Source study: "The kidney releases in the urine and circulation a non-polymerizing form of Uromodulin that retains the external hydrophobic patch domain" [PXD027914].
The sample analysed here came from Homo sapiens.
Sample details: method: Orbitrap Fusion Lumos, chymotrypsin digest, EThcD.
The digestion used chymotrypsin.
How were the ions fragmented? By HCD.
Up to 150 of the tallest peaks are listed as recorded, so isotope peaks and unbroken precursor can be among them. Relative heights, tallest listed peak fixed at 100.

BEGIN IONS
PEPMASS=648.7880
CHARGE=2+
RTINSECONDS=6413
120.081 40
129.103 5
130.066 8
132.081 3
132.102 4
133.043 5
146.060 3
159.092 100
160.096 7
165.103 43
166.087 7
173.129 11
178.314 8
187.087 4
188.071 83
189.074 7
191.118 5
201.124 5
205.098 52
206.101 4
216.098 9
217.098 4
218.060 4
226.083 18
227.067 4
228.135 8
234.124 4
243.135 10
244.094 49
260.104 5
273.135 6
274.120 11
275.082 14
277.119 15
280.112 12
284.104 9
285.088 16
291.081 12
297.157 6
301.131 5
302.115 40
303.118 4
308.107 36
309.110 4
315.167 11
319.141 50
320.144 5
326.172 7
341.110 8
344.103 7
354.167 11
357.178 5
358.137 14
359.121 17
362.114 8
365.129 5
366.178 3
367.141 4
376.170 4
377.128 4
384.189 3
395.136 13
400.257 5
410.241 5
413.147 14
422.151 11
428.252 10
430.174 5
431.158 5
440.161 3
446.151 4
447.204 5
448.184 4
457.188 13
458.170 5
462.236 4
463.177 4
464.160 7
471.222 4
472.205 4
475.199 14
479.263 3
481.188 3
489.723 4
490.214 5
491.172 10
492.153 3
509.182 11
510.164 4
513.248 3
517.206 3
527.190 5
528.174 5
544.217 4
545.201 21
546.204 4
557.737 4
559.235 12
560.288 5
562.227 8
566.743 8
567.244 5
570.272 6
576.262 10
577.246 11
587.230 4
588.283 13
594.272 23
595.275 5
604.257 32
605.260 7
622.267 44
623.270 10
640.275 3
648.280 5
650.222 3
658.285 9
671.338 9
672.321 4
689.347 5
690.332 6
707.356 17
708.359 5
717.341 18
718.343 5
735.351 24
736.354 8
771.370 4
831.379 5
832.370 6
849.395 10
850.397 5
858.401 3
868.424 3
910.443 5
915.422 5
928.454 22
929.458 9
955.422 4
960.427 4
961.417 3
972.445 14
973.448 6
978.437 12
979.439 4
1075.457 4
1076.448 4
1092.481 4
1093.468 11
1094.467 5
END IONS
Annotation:
205.098 y1 +W
319.141 y2 +N
448.184 y3 +E
562.227 y4 +N
308.107 b2 +FC(cam)
365.129 b3 +G
422.151 b4 +G
509.182 b5 +S
622.267 b6 +L
735.351 b7 +I
849.395 b8 +N
978.437 b9 +E
1092.481 b10 +N
187.087 y1-H2O
301.131 y2-H2O
302.115 y2-NH3
430.174 y3-H2O
431.158 y3-NH3
544.217 y4-H2O
545.201 y4-NH3
658.285 y5-NH3
771.370 y6-NH3
858.401 y7-NH3
915.422 y8-NH3
972.445 y9-NH3
491.172 b5-H2O
604.257 b6-H2O
717.341 b7-H2O
831.379 b8-H2O
832.370 b8-NH3
960.427 b9-H2O
961.417 b9-NH3
1075.457 b10-NH3
280.112 a2
481.188 a5
594.272 a6
707.356 a7
640.275 parent-NH3^2
173.129 SL-CO internal
201.124 SL internal
216.098 NE-CO internal
218.060 C(cam)G internal
226.083 NE-H2O internal
228.135 IN internal
244.094 NE internal
275.082 C(cam)GG internal
315.167 GGSL internal
357.178 INE internal
358.137 NEN internal
362.114 C(cam)GGS internal
428.252 SLIN internal
471.222 INEN internal
120.081 immonium F
133.043 immonium C(cam)
159.092 immonium W
160.096 immonium W+i
206.101 y1+i
303.118 y2-NH3+i
309.110 b2+i
320.144 y2+i
546.204 y4-NH3+i
595.275 a6+i
605.260 b6-H2O+i
623.270 b6+i
708.359 a7+i
718.343 b7-H2O+i
736.354 b7+i
850.397 b8+i
973.448 y9-NH3+i
979.439 b9+i
Suggested sequence: FC(cam)GGSLINENW
How sure: 0.99
Precursor mass error: +0.8 ppm; Share of listed intensity explained: 59%; Cleavages seen: 9 of 10; Protein match: Chymotrypsinogen A (P00766); Species: Bos taurus; Neutral mass: 1295.561 Da; Termini: one end was not made by the enzyme